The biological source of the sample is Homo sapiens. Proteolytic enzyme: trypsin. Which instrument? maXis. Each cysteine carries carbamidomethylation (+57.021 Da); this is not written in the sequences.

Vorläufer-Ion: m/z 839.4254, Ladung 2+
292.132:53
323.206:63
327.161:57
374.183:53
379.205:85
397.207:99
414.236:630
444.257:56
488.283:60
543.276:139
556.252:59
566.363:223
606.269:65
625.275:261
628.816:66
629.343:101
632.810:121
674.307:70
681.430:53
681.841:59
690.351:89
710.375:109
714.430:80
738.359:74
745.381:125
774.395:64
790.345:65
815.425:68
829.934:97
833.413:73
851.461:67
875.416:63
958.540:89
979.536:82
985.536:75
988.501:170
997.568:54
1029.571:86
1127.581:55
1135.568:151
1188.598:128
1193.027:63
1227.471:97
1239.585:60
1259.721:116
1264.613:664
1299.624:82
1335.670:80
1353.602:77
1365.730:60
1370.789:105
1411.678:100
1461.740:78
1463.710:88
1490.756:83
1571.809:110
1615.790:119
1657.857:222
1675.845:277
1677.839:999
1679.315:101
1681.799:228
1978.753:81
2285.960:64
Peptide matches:
  HLQMDIHIFEPQGI: 99%
Precursor mass error: +1.1 ppm
Share of listed intensity explained: 43%
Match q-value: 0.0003
Residues whose order the peaks leave open: H1-Q3, M4-D5, P11-I14
Marked peaks: 1677.839: precursor, 1264.613: b10, 414.236: y4, 625.275: b5, 988.501: b8, 1135.568: b9, 543.276: y5, 632.810: b10(2+), 397.207: y4-NH3, 690.351: y6, 379.205: b3, 738.359: b6, 875.416: b7